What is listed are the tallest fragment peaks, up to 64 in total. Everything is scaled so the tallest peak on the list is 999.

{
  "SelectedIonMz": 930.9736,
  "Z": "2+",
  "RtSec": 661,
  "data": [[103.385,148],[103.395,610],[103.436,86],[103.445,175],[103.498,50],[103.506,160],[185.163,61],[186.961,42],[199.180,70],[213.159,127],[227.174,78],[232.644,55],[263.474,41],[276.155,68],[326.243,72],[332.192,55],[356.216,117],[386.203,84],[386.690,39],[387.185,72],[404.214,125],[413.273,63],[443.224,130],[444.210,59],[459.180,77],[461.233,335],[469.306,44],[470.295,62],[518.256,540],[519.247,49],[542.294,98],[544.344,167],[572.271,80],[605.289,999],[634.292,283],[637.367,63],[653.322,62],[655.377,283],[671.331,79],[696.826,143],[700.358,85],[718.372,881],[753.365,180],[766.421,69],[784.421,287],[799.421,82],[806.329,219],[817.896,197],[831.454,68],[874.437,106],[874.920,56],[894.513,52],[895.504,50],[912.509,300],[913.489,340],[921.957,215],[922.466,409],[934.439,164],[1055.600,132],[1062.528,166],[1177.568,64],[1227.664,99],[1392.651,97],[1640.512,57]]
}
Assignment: ILELSQDKKGDGNGSSGR
Certainty: 0.99
Mods: none
Monoisotopic mass: 1859.9337 Da
Explained intensity: 29%
Protein's organism: Akkermansia muciniphila
Precursor neutral mass: 1859.933 Da
Identified fragments: {"199.180": "a2", "227.174": "b2", "356.216": "b3", "444.210": "LSQD internal", "469.306": "b4", "634.292": "y7", "653.322": "y13++", "696.826": "y14++", "753.365": "y15++", "799.421": "b7", "806.329": "y9", "817.896": "y16++", "874.437": "y17++", "921.957": "p-H2O++", "922.466": "p-NH3++", "934.439": "y10", "1055.600": "b9", "1062.528": "y11", "1177.568": "y12", "1227.664": "b11", "1392.651": "y14"}

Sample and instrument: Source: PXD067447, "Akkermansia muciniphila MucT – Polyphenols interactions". Sample from Akkermansia muciniphila ATCC BAA-835. Enzyme: trypsin. Fragment spectra were generated by HCD and measured on Orbitrap Exploris 480.